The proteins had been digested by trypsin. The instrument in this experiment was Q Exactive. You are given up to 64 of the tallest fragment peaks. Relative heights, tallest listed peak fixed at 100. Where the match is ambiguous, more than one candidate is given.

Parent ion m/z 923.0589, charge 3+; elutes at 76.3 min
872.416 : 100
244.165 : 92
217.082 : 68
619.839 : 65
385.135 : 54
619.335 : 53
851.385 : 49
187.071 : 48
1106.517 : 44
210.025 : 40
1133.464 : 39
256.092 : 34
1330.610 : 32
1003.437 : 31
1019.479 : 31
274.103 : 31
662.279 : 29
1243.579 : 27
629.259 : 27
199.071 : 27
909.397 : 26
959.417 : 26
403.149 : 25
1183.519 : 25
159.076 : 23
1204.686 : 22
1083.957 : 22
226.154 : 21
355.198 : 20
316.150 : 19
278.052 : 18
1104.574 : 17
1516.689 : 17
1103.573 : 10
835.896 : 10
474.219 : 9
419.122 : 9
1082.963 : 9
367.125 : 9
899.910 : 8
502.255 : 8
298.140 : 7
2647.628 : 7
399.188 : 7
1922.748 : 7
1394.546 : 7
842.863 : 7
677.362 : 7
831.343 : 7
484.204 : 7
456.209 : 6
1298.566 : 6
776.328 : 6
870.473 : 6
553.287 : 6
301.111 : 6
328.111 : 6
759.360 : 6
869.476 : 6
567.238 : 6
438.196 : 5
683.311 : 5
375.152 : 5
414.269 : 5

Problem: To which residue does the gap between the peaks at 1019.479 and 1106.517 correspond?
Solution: Delta = 87.038; match: serine (S) (residue mass 87.032).

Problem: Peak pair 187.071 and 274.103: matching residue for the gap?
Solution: gap=87.032; residue=serine (S); residue mass=87.032

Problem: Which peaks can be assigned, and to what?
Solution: a2+ 159.076, b2+ 187.071, int. ES-H2O 199.071, int. ES 217.082, y2-H2O+ 226.154, y2+ 244.165, b3-H2O+ 256.092, b3+ 274.103, int. SEV-H2O 298.140, int. N(deam)GQ 301.111, int. SEV 316.150, y3-H2O+ 355.198, a4+ 375.152, b4-H2O+ 385.135, b4+ 403.149, int. C(cam)EE 419.122, b5-H2O+ 484.204, y4+ 502.255, int. PIC(cam)EE 629.259, y5+ 662.279, y14-NH3++ 842.863, y14++ 851.385, y7+ 872.416, y16++ 959.417, y8+ 1019.479, y18++ 1082.963, y9+ 1106.517, b20++ 1133.464, y10+ 1243.579, y11+ 1330.610, y12+ 1516.689

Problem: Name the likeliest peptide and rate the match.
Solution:
1. GESEVTC(cam)STN(deam)GQWSHSFPIC(cam)EEPK | high

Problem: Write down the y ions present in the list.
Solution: y2, y4, y5, y7, y8, y9, y10, y11, y12, y14, y16 and y18.

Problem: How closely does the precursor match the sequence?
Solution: Compared with the calculated m/z (923.0585), the error amounts to +0.4 ppm.

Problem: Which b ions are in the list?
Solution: b2, b3, b4 and b20.